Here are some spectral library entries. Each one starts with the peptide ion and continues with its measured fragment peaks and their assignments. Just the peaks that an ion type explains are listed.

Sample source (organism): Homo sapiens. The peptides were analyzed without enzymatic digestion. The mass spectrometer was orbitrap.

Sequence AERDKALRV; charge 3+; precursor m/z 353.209
• (84.046 2.3) <immonium E-H2O>
• (84.082 26.1) <immonium K-NH3>
• (86.097 12.5) <immonium L/I>
• (102.056 13.1) <immonium E>
• (112.088 2.3) <immonium R-NH3>
• (173.092 24.1) <a2>
• (201.088 9.9) <b2>
• (257.161 3.7) <y2-NH3>
• (274.188 10.7) <y2>
• (285.194 5.6) <y5-NH3++>
• (293.705 4.7) <y5++>
• (357.190 4.7) <b3>
• (387.273 53.0) <y3>
• (400.232 19.9) <int. RDK>
• (401.177 4.0) <int. ERD>
• (420.757 10.6) <y7-NH3++>
• (458.310 65.9) <y4>
• (472.216 19.0) <b4>
• (484.792 16.8) <y8-H2O++>
• (485.283 12.3) <y8-NH3++>
• (529.272 23.2) <int. ERDK>
• (586.403 2.5) <y5>
• (600.311 13.0) <b5>
• (643.356 11.0) <a6>
• (653.336 15.9) <b6-H2O>
• (671.347 15.1) <b6>
• (940.532 20.2) <b8>
• (986.577 96.1) <y8>
• (1057.620 100.0) <precursor>
Conf.: 99%